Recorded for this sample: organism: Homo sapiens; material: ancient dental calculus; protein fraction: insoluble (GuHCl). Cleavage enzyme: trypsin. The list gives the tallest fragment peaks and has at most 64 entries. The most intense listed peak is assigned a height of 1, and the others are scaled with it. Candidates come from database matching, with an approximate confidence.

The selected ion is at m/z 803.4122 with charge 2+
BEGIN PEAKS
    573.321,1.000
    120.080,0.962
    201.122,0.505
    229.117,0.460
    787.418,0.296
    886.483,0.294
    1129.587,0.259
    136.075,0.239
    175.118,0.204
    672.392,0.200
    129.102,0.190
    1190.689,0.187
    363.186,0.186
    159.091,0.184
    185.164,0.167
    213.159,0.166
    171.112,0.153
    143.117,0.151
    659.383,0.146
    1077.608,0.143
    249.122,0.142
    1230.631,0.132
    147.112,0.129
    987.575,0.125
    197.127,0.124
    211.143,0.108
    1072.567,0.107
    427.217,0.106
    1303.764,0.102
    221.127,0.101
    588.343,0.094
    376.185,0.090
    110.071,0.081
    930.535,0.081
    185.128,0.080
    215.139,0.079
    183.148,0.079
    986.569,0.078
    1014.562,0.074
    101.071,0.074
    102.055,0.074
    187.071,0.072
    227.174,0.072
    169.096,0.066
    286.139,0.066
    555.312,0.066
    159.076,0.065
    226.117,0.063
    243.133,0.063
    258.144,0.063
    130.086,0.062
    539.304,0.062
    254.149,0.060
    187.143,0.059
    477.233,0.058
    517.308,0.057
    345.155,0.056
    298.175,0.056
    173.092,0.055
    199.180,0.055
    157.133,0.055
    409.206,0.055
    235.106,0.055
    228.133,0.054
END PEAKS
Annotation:
147.112: y1 +K
363.186: y3 +SE
573.321: y5 +PL
672.392: y6 +V
787.418: y7 +D
886.483: y8 +V
1072.567: y9 +W
1129.587: y10 +G
1230.631: y11 +T
229.117: b2 +N[+0.9840]L
376.185: b3 +F
477.233: b4 +T
129.102: y1-H2O
130.086: y1-NH3
258.144: y2-H2O
555.312: y5-H2O
201.122: a2
159.076: internal TG
183.148: internal PL-CO
197.127: internal VP
211.143: internal PL
221.127: internal FT-CO
249.122: internal FT
298.175: internal PLS
345.155: internal TGW
427.217: internal PLSE
102.055: imm E
120.080: imm F
159.091: imm W
Plausible peptides:
* N[+0.9840]LFTGWVDVPLSEK	0.98
Modifications: deamidation on N1
Chemical formula: C75H112N16O23
Calculated mass: 1604.8086 Da
Intensity explained: 64%
Bond coverage: 10 of 13
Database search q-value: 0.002
Precursor neutral mass: 1604.810 Da